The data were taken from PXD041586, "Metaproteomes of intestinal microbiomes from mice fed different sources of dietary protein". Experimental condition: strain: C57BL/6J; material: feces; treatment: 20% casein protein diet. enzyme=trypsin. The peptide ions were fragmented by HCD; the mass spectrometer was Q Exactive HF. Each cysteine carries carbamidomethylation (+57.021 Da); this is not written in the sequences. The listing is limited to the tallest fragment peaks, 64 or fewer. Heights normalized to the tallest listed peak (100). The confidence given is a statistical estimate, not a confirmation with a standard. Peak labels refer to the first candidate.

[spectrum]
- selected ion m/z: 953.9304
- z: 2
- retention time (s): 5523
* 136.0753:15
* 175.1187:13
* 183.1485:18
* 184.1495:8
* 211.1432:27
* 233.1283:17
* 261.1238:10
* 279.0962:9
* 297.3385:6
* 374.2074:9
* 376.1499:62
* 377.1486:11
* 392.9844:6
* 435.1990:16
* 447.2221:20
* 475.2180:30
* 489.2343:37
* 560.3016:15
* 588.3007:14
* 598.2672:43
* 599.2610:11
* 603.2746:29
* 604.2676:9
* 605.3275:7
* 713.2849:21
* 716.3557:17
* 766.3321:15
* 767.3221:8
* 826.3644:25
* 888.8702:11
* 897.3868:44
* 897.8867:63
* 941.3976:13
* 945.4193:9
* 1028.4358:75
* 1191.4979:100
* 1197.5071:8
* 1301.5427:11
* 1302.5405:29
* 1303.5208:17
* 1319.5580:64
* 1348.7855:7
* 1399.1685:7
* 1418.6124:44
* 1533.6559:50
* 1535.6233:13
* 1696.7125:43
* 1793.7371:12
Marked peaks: y1 +R 175.1187; y3 +ME 435.1990; y4 +Y 598.2672; y5 +D 713.2849; y6 +I 826.3644; y7 +D 941.3976; y8 +S 1028.4358; y9 +Y 1191.4979; y10 +Q 1319.5580; y11 +V 1418.6124; y12 +D 1533.6559; y12^2 767.3221; y13 +Y 1696.7125; y14 +P 1793.7371; y14^2 897.3868; b2 +IP 211.1432; b3 +Y 374.2074; b4 +D 489.2343; b5 +V 588.3007; b6 +Q 716.3557; y10-18 1301.5427; y10-17 1302.5405; y14-17^2 888.8702; a2 183.1485; prec-17^2 945.4193; PY-28 internal 233.1283; PY internal 261.1238; YD internal 279.0962; PYD internal 376.1499; PYDV internal 475.2180; PYDVQ internal 603.2746; imm Y 136.0753; y14^2 iso1 897.8867
Suggested sequence: IPYDVQYSDIDYMER
ID confidence: 99%
Other contenders: none
Modifications: none | Bonds covered: 13 of 14